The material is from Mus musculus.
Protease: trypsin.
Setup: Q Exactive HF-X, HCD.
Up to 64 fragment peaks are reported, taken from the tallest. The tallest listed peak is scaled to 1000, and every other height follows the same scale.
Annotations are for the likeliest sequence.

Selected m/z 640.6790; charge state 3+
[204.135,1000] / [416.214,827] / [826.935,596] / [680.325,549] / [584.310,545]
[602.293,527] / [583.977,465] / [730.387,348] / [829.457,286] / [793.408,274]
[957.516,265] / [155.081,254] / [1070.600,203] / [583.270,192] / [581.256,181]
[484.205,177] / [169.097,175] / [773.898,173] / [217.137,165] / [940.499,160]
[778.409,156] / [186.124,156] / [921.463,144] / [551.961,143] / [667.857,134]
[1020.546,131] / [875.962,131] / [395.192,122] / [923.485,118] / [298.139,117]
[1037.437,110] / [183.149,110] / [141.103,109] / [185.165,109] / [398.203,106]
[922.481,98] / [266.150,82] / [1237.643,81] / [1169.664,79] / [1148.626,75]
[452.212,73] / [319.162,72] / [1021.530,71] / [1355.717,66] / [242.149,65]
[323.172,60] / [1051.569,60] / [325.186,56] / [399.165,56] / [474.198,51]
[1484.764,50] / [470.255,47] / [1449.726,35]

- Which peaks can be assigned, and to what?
  y2 204.135
y3 319.162
y4 416.214
y5 602.293
y6 730.387
y7 829.457
y8 957.516
y9 1070.600
y10 1169.664
y13 1484.764
y14 2+ 778.409
y15 2+ 826.935
y16 3+ 583.977
y2-H2O 186.124
y4-H2O 398.203
y8-H2O 2+ 470.255
PA-CO internal 141.103
GP internal 155.081
PA internal 169.097
IQ internal 242.149
PPA internal 266.150
PAE internal 298.139
GPPA internal 323.172
PPAE internal 395.192
WPD internal 399.165
PPAEG internal 452.212
PAEGE internal 484.205
PPAEGE internal 581.256
PAEGEV internal 583.270
y16 3+ iso1 584.310

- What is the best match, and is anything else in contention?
  LGPPAEGEVIQVKWPDGK
Confidence in the match: 99%